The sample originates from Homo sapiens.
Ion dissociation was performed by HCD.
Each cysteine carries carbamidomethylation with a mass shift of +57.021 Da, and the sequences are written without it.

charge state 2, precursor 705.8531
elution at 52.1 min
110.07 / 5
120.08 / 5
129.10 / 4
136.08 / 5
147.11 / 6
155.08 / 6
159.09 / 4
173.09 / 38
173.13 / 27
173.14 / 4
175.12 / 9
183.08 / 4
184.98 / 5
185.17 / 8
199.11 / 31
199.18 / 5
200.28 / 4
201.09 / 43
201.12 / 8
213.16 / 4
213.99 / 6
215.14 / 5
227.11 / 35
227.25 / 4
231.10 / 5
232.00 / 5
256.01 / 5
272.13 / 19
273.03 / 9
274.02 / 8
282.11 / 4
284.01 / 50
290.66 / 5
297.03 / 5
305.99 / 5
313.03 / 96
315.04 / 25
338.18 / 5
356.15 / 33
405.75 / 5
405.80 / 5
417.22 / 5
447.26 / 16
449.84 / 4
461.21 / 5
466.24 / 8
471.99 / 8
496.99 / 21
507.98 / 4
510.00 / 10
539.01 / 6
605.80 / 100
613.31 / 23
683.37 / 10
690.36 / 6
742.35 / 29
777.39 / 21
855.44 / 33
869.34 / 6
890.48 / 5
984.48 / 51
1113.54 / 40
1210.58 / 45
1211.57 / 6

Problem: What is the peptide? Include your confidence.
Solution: SIPEELEFQYR
Estimated confidence: 99%

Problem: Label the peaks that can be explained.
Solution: y9++ at 605.80, y7 at 984.48, y9 at 1210.58, y8 at 1113.54, PEE internal at 356.15, y6 at 855.44, y5 at 742.35, a2 at 173.13, y4 at 613.31, y1 at 175.12, y3 at 466.24, b2 at 201.12, y2 at 338.18, imm. F at 120.08, imm. Y at 136.08

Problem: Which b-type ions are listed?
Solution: b2.

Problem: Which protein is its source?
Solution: Protein zer-1 homolog (ZER1, Q7Z7L7), residues 466 to 476.